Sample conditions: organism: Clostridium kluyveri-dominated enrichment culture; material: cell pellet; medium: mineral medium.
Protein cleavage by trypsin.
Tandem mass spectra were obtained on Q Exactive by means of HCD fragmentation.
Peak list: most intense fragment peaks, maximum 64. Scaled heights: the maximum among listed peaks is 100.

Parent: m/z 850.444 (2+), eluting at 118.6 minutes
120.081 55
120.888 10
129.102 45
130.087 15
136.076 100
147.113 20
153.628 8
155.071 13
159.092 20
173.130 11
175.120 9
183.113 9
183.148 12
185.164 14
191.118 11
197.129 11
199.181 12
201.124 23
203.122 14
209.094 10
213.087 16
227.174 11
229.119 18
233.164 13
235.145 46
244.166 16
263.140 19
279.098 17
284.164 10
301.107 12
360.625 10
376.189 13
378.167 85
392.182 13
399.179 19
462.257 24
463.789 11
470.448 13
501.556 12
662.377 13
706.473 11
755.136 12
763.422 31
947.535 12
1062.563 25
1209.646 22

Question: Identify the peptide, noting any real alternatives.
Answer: VYDLFDAITTVSEVK
Confidence in the match: very strong, 99%

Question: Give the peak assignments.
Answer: imm F (120.081), y1-H2O+ (129.102), y1-NH3+ (130.087), imm Y (136.076), y1+ (147.113), internal TV-CO (173.130), internal TV-H2O (183.113), internal TV (201.124), internal DL (229.119), a2+ (235.145), b2+ (263.140), internal YD (279.098), internal DLF (376.189), b3+ (378.167), internal YDL (392.182), y4+ (462.257), y6+ (662.377), y7+ (763.422), y9+ (947.535), y10+ (1062.563), y11+ (1209.646)

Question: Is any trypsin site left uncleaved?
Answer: None present.